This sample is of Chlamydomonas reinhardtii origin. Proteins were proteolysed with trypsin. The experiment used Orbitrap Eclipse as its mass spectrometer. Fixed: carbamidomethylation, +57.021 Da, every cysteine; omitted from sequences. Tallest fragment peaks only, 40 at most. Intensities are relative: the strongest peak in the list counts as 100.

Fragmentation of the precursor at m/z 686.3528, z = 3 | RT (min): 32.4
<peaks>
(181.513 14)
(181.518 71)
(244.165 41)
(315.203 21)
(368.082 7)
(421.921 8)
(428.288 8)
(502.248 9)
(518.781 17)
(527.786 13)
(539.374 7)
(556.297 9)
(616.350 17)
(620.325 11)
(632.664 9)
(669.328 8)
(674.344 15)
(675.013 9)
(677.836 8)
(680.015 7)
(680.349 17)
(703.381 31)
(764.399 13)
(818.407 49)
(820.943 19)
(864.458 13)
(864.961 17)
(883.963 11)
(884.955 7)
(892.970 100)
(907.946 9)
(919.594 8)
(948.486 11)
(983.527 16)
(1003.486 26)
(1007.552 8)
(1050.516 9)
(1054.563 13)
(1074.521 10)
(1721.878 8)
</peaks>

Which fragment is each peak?
| m/z | ion |
|---|---|
| 244.165 | y2 +PK |
| 315.203 | y3 +A |
| 428.288 | y4 +L |
| 616.350 | y6 +GM |
| 703.381 | y7 +S |
| 818.407 | y8 +D |
| 1003.486 | y10 +GQ |
| 502.248 | y10++ |
| 1074.521 | y11 +A |
| 764.399 | y15++ |
| 820.943 | y16++ +L |
| 864.458 | y17++ +S |
| 892.970 | y18++ +G |
| 983.527 | b10 |
| 1054.563 | b11 +A |
| 527.786 | b11++ |
| 556.297 | b12++ +G |
| 620.325 | b13++ +Q |
| 677.836 | b14++ +D |
| 883.963 | y18-H2O++ |
| 948.486 | y19-NH3++ |
| 669.328 | b7-NH3 |
| 518.781 | b11-H2O++ |
| 680.349 | prec-H2O+++ |
| 864.961 | y17++ iso1 |

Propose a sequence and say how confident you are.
{"GSQGSLRPSIAGQDSGMLAPK": "99%"}

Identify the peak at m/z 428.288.
For m/z 428.288, the assignment is y4: the last 4 residues (LAPK), charge 1+.

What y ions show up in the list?
y2, y3, y4, y6, y7, y8, y10, y11, y15, y16, y17 and y18.

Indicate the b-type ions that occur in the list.
b10, b11, b12, b13 and b14.